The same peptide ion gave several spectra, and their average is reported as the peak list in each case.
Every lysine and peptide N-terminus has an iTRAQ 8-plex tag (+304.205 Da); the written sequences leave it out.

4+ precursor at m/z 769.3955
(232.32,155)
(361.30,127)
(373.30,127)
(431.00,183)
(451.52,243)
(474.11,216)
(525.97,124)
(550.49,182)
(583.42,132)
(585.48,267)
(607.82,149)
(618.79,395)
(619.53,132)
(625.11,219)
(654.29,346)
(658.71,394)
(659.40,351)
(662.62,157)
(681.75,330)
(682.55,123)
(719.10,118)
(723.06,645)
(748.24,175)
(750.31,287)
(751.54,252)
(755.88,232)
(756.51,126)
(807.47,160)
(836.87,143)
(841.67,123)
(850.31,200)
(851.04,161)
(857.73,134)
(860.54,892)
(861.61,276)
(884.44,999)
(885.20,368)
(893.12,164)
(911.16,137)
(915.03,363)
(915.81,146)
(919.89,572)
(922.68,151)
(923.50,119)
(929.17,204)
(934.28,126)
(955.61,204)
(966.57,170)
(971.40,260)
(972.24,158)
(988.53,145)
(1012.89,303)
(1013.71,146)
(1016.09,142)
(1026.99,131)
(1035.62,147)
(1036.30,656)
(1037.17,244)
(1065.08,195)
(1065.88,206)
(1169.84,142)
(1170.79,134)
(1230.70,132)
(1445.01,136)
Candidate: GLMSIEDDAAPTQSDFIENWVK
How sure: 0.90
Runners-up: none in contention
Chemical formula: C122[13C]14H212N32[15N]2O44S; Calculated monoisotopic mass: 3073.5528 Da; Bonds covered: 7 of 21; Source protein: Beta carbonic anhydrase 4 (BCA4, Q94CE4); Species: Arabidopsis thaliana
Peak annotations:
y1	451.52
y2	550.49
b9++	618.79
b10++	654.29
y4	850.31
y12++	884.44
y13-H2O++	911.16
y13++	919.89
y14++	955.61
y15++	1012.89

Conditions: The sample was taken from Arabidopsis thaliana. Precursors were fragmented using CID. Low-resolution MS/MS; allow 0.5 m/z on fragment masses.